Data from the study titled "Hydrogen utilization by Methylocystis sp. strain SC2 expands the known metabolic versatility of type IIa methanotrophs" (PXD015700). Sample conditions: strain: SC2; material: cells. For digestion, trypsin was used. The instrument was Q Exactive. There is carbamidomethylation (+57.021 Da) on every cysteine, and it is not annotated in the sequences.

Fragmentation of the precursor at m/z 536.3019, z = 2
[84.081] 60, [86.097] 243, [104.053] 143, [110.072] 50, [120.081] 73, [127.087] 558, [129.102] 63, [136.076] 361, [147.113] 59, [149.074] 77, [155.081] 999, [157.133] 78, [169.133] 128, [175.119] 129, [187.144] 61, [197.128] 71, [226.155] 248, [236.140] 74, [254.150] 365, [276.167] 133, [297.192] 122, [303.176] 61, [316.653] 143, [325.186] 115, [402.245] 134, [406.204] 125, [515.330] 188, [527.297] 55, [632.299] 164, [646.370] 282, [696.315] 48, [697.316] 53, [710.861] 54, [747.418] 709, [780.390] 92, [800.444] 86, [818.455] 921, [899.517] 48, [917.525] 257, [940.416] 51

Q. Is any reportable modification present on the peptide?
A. Negative.

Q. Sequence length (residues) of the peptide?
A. A total of 10 residues.

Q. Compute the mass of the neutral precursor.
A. It is 1070.589 Da, since (m/z − 1.00728) × 2 gives that value.

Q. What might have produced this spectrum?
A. GPVATMLVQR
Match probability: 99%

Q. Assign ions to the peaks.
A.
- y1+, 175.119
- y2+, 303.176
- y3+, 402.245
- y4+, 515.330
- y5+, 646.370
- y6+, 747.418
- y7+, 818.455
- y8+, 917.525
- b2+, 155.081
- b3+, 254.150
- b4+, 325.186
- y7-H2O+, 800.444
- y8-H2O+, 899.517
- b3-H2O+, 236.140
- a2+, 127.087
- a3+, 226.155
- a4+, 297.192
- prec-H2O++, 527.297
- internal-PV-CO, 169.133
- internal-PV, 197.128
- imm(L/I), 86.097
- imm(M), 104.053

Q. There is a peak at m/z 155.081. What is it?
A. m/z 155.081 is b2+: the first 2 residues (GP), charge 1+.

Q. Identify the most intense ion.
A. At m/z 155.081: b2+, corresponding to the first 2 residues (GP), charge 1+.

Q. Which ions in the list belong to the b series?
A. b2, b3 and b4.